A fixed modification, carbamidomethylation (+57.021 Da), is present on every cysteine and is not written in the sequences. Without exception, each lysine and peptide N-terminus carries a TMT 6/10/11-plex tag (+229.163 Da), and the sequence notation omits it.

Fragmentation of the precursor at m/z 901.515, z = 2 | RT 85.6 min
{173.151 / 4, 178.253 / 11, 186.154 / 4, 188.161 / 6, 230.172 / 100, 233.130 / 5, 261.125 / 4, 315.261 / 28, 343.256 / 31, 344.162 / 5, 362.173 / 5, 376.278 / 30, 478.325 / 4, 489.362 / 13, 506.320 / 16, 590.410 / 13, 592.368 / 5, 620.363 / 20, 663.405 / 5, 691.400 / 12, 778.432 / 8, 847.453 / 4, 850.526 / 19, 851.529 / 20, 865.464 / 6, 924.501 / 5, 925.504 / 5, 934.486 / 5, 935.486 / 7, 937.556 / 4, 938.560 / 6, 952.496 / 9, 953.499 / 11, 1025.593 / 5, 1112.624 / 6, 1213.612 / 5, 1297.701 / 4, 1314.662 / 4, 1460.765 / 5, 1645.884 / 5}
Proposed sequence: IYNASSSPYTLK
Probability correct: 99%
Elemental formula: C77[13C]8H134N16[15N]2O24 | Monoisotopic mass: 1801.0027 Da | Backbone bonds with an ion: 10 of 11 | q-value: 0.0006 | Taxon: Desulfitobacterium hafniense | Neutral mass: 1801.015 Da
Peak assignments:
{173.151 / 4 <unassigned>, 178.253 / 11 <unassigned>, 186.154 / 4 <unassigned>, 188.161 / 6 <unassigned>, 230.172 / 100 <tag ion>, 233.130 / 5 <internal-PY-CO>, 261.125 / 4 <internal-PY>, 315.261 / 28 <a1>, 343.256 / 31 <b1>, 344.162 / 5 <internal-PYT-H2O>, 362.173 / 5 <internal-PYT>, 376.278 / 30 <y1>, 478.325 / 4 <a2>, 489.362 / 13 <y2>, 506.320 / 16 <b2>, 590.410 / 13 <y3>, 592.368 / 5 <a3>, 620.363 / 20 <b3>, 663.405 / 5 <a4>, 691.400 / 12 <b4>, 778.432 / 8 <b5>, 847.453 / 4 <b6-H2O>, 850.526 / 19 <y5>, 851.529 / 20 <y5 iso1>, 865.464 / 6 <b6>, 924.501 / 5 <a7>, 925.504 / 5 <a7 iso1>, 934.486 / 5 <b7-H2O>, 935.486 / 7 <unassigned>, 937.556 / 4 <y6>, 938.560 / 6 <unassigned>, 952.496 / 9 <b7>, 953.499 / 11 <b7 iso1>, 1025.593 / 5 <unassigned>, 1112.624 / 6 <unassigned>, 1213.612 / 5 <unassigned>, 1297.701 / 4 <unassigned>, 1314.662 / 4 <unassigned>, 1460.765 / 5 <unassigned>, 1645.884 / 5 <unassigned>}

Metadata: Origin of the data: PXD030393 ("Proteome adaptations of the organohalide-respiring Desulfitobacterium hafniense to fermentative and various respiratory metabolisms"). The analysed material came from Desulfitobacterium hafniense DCB-2. The sample: strain: DCB-2; material: cells; extract: OFF-Gel peptide fraction; fraction: 12. Peptides were produced with trypsin as the protease. Instrument: Orbitrap Fusion Lumos, HCD.